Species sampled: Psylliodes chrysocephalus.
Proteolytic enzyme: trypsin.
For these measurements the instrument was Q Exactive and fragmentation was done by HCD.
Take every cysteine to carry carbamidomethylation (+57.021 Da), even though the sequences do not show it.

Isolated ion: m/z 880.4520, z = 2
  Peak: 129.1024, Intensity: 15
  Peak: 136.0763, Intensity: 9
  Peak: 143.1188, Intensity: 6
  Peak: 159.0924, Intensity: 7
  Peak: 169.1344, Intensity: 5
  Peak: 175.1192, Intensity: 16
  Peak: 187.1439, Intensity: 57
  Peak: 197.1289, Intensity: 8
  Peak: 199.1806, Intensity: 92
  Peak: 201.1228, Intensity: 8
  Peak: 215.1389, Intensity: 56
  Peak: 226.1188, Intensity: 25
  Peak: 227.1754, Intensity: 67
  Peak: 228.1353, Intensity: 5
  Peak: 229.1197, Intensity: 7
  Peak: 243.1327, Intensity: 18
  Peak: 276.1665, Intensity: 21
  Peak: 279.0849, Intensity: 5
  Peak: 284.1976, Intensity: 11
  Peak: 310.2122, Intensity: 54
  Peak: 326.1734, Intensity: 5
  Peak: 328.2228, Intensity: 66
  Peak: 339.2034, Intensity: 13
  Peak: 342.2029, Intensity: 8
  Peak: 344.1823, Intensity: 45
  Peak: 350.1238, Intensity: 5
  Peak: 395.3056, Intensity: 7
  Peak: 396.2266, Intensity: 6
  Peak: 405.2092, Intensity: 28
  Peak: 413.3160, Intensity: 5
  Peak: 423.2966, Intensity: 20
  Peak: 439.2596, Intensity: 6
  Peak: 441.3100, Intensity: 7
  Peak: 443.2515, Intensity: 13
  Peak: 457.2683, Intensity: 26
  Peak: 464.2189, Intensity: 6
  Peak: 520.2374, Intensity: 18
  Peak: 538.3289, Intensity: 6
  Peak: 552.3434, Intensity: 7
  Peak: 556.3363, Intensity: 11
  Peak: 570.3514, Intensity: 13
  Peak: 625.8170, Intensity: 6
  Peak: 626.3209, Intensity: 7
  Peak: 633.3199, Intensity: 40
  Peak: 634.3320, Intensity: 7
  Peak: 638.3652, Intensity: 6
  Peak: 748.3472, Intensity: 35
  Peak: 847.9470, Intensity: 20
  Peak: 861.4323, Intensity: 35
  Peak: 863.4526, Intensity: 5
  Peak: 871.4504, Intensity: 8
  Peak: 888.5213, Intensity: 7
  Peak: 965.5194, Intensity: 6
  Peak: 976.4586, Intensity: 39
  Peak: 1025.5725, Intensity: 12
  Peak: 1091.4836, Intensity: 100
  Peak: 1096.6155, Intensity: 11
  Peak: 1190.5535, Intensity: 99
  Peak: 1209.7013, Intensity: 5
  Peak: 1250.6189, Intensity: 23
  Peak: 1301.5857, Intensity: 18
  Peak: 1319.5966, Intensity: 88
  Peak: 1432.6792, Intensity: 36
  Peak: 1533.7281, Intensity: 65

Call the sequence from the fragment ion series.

Neutral mass 1758.889 Da (precursor m/z 880.4520, 2+).

Start at 19.018 (water plus a proton) and follow the y series from the C-terminus:
y1 175.1192: +156.1014 = R
y2 276.1665: +101.0473 = T
y3 405.2092: +129.0427 = E
y4 520.2374: +115.0282 = D
y5 633.3199: +113.0825 = L/I
y6 748.3472: +115.0273 = D
y7 861.4323: +113.0851 = L/I
y8 976.4586: +115.0263 = D
y9 1091.4836: +115.0250 = D
y10 1190.5535: +99.0699 = V
y11 1319.5966: +129.0431 = E
y12 1432.6792: +113.0826 = L/I
y13 1533.7281: +101.0489 = T
Gap from the last y ion to MH+: 226.17 = perhaps L/I + L/I

b-ion ladder, read starting at the N-terminus, from a single proton (1.007):
b2 227.1754: +226.1681 = perhaps L/I + L/I
b3 328.2228: +101.0474 = T
b4 441.3100: +113.0872 = L/I
b5 570.3514: +129.0414 = E

That gives [226.1681 Da]TLEVDDLDLDETR; these steps do not settle the rest. I and L are not distinguished.

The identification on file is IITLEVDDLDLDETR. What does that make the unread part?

II accounts for the 226.1681 gap (calc. 226.168).
Peptide mass: 1758.889 Da (calculated).

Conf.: near certain
Identified fragments: y1 = 175.1192 | y2 = 276.1665 | y3 = 405.2092 | y4 = 520.2374 | y5 = 633.3199 | y6 = 748.3472 | y7 = 861.4323 | y8 = 976.4586 | y9 = 1091.4836 | y10 = 1190.5535 | y11 = 1319.5966 | y12 = 1432.6792 | y13 = 1533.7281 | b2 = 227.1754 | b3 = 328.2228 | b4 = 441.3100 | b5 = 570.3514 | y11-H2O = 1301.5857 | b3-H2O = 310.2122 | b4-H2O = 423.2966 | b5-H2O = 552.3434 | a2 = 199.1806 | precursor-H2O 2+ = 871.4504 | int(IT-CO) = 187.1439 | int(IT-H2O) = 197.1289 | int(EV-CO) = 201.1228 | int(IT) = 215.1389 | int(EV) = 229.1197 | int(LE) = 243.1327 | int(TLE-H2O) = 326.1734 | int(LEV) = 342.2029 | int(TLE) = 344.1823 | int(TLEV) = 443.2515 | int(ITLE) = 457.2683